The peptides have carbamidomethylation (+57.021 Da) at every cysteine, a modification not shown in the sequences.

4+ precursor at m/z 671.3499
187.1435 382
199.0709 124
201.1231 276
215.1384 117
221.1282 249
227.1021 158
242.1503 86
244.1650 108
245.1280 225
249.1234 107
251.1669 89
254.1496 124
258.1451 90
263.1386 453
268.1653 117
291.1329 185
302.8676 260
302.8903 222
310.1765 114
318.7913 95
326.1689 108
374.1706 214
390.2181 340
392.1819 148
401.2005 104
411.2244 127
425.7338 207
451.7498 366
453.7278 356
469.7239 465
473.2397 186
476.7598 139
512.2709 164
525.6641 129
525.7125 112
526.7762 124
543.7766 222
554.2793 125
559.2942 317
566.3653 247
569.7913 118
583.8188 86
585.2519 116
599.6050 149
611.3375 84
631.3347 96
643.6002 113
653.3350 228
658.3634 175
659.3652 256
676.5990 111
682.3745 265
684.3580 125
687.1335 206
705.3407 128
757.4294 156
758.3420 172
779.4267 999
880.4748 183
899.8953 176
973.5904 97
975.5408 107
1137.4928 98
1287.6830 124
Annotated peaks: 310.1765 is y2, 411.2244 is y3, 512.2709 is y4, 611.3375 is y5, 682.3745 is y6, 779.4267 is y7, 390.2181 is y7^2, 880.4748 is y8, 291.1329 is b2, 392.1819 is b3, 1287.6830 is b11, 975.5408 is y9-H2O, 374.1706 is b3-H2O, 473.2397 is b4-H2O, 263.1386 is a2, 268.1653 is internal-PAV, 326.1689 is internal-PEV, 401.2005 is internal-ASEL, 554.2793 is internal-PEVID
ID: (ac)-TFTVTEKPEVIDASELTPAVTTYK
ID confidence: low, 40%
Observed mass: 2681.370 Da

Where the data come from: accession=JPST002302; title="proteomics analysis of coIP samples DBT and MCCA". The sample was taken from Mus musculus. The sample: treatment: anti-DBT antibody pull-down. Cleaved with trypsin. Fragmentation: HCD; instrument: Q Exactive.